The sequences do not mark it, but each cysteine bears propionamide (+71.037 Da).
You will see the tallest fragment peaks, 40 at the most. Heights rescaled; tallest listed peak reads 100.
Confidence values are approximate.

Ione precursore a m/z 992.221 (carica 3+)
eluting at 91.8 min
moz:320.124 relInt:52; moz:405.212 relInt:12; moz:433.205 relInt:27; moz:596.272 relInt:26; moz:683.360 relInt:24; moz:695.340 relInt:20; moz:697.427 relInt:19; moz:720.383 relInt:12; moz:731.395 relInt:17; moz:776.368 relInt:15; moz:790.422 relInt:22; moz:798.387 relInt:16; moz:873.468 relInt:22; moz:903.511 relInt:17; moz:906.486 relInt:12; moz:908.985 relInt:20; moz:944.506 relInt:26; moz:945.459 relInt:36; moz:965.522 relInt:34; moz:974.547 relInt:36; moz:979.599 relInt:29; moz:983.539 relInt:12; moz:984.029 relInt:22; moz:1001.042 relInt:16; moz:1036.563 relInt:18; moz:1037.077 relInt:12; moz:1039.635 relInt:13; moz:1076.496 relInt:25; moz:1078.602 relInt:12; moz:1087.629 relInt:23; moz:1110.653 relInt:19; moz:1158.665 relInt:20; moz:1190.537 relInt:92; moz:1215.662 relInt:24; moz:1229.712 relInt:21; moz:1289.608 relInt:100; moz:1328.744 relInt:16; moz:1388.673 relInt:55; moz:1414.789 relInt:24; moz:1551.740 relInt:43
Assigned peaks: [(790.422, "y7"), (903.511, "y8"), (974.547, "y9"), (1087.629, "y10"), (1158.665, "y11"), (1229.712, "y12"), (1414.789, "y14"), (979.599, "b9"), (731.395, "b15²⁺"), (873.468, "b18²⁺"), (908.985, "b19²⁺"), (944.506, "b20²⁺"), (1001.042, "b21²⁺"), (1036.563, "b22²⁺")]
First choice: VRPGETLLIHSGSGGVGQAAIAIALSLGCR (fairly confident, 90%)
Matched intensity: 29%
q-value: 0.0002
Precursor neutral mass: 2973.641 Da
Order taken from the database: V1-I9, H10-G15, G17-Q18, A24-R30

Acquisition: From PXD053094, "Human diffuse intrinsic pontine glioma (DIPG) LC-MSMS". The biological source of the sample is Homo sapiens. Experimental condition: material: anti-Flag immunoprecipitate from whole-cell lysate; extract: Flag affinity pull-down, SDS-PAGE gel bands. Cleaved with trypsin. Measured on Q Exactive HF (HCD).